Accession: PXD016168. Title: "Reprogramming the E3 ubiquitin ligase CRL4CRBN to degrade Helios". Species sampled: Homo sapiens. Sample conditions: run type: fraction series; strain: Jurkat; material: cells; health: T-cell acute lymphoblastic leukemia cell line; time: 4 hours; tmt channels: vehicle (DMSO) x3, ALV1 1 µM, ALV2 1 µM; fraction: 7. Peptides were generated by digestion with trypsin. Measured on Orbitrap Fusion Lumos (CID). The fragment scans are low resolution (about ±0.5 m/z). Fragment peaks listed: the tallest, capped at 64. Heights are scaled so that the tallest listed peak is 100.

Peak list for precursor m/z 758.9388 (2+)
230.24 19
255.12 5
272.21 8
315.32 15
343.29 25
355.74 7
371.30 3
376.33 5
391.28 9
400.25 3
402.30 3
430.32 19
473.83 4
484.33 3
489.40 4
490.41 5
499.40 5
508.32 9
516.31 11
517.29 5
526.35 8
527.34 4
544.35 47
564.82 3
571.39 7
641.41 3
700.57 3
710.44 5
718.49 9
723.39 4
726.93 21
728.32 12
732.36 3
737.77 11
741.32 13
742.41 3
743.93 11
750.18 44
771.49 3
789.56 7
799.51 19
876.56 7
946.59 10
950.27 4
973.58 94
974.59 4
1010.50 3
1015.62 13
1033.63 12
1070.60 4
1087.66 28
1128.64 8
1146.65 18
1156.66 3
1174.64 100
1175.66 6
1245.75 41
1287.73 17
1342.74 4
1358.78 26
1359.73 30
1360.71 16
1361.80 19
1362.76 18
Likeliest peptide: [TMT6plex]-ISNPSAFSIVPR
Probability: 0.99
Modifications: a TMT 6/10/11-plex tag on the N-terminus | Molecular formula: C66[13C]4H114N17[15N]O19 | Monoisotopic mass: 1515.8612 Da | Error: +1.2 ppm | Matched intensity: 68% | Bond coverage: 11 of 11 | From protein: MAX gene-associated protein (MGA, Q8IWI9) | Residues: 2247-2258 | Protein's organism: Homo sapiens | Precursor neutral mass: 1515.863 Da | Residues the ladder does not order: none
Peak annotations:
272.21	y2
371.30	y3
484.33	y4
571.39	y5
718.49	y6
789.56	y7
876.56	y8
973.58	y9
1087.66	y10
1174.64	y11
343.29	b1
430.32	b2
544.35	b3
641.41	b4
728.32	b5
799.51	b6
946.59	b7
1033.63	b8
1146.65	b9
1245.75	b10
1342.74	b11
255.12	y2-17
1070.60	y10-17
1156.66	y11-18
526.35	b3-18
710.44	b5-18
1015.62	b8-18
1128.64	b9-18
315.32	a1
402.30	a2
516.31	a3
750.18	parent-18^2+
974.59	y9 isotope
1175.66	y11 isotope